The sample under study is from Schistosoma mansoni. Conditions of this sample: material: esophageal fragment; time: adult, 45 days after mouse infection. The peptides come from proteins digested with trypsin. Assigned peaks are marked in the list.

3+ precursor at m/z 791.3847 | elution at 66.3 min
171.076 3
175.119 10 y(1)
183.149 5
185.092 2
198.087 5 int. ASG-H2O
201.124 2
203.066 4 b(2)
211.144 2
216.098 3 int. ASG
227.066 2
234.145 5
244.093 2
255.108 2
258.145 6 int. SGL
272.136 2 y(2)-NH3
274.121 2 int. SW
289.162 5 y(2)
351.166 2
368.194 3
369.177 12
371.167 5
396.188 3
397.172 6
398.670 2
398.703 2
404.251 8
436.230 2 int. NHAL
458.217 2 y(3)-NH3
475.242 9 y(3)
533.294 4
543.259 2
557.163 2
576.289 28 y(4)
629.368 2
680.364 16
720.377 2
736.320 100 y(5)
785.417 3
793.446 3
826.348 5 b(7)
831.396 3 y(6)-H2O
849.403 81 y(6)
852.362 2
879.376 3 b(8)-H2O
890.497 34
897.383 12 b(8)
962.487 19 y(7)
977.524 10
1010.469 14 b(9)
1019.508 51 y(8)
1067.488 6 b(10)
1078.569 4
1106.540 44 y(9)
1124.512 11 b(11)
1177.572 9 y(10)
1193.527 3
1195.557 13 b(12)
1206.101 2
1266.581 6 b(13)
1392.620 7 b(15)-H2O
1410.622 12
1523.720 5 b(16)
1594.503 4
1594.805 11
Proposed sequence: SDSWVNHALGGAASGLIC(+57.02)TWNR (0.90)
Elemental formula: C102H154N32O32S
Monoisotopic mass: 2371.1128 Da
Backbone bonds with an ion: 16 of 21
Measured neutral mass: 2371.132 Da